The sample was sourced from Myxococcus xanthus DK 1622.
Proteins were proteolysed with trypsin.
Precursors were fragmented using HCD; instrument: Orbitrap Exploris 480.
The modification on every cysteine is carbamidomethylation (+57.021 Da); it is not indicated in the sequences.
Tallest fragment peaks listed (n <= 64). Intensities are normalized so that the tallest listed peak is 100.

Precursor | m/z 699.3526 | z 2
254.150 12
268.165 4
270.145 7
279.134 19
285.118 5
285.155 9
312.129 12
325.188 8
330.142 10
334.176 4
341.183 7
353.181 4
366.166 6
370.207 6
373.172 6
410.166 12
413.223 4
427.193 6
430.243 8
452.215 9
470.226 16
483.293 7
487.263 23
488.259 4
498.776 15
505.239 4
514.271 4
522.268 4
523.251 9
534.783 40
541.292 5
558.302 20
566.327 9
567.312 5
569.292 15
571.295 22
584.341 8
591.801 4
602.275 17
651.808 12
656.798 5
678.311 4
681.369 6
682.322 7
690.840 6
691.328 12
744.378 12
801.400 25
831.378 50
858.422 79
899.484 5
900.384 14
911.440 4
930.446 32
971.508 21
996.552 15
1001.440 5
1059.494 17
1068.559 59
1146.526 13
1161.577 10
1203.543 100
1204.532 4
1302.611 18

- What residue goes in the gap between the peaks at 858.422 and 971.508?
  Difference 113.086, in line with leucine or isoleucine (L/I) (residue mass 113.084).

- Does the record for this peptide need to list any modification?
  No.

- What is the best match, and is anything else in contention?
  #1 AGSNPLGGWAGPGTR (99%)

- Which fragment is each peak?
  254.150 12 unassigned
268.165 4 int PLG
270.145 7 unassigned
279.134 19 unassigned
285.118 5 unassigned
285.155 9 unassigned
312.129 12 b4-H2O
325.188 8 int NPL
330.142 10 b4
334.176 4 unassigned
341.183 7 unassigned
353.181 4 unassigned
366.166 6 unassigned
370.207 6 unassigned
373.172 6 unassigned
410.166 12 b5-NH3
413.223 4 unassigned
427.193 6 b5
430.243 8 y4
452.215 9 unassigned
470.226 16 unassigned
483.293 7 unassigned
487.263 23 y5
488.259 4 unassigned
498.776 15 unassigned
505.239 4 unassigned
514.271 4 unassigned
522.268 4 b6-H2O
523.251 9 b6-NH3
534.783 40 y11 2+
541.292 5 unassigned
558.302 20 y6
566.327 9 unassigned
567.312 5 unassigned
569.292 15 unassigned
571.295 22 unassigned
584.341 8 unassigned
591.801 4 y12 2+
602.275 17 unassigned
651.808 12 unassigned
656.798 5 unassigned
678.311 4 unassigned
681.369 6 unassigned
682.322 7 unassigned
690.840 6 p-NH3 2+
691.328 12 unassigned
744.378 12 y7
801.400 25 y8
831.378 50 unassigned
858.422 79 y9
899.484 5 unassigned
900.384 14 unassigned
911.440 4 b10
930.446 32 unassigned
971.508 21 y10
996.552 15 unassigned
1001.440 5 unassigned
1059.494 17 unassigned
1068.559 59 y11
1146.526 13 unassigned
1161.577 10 unassigned
1203.543 100 unassigned
1204.532 4 unassigned
1302.611 18 unassigned

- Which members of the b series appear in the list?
  b4, b5 and b10.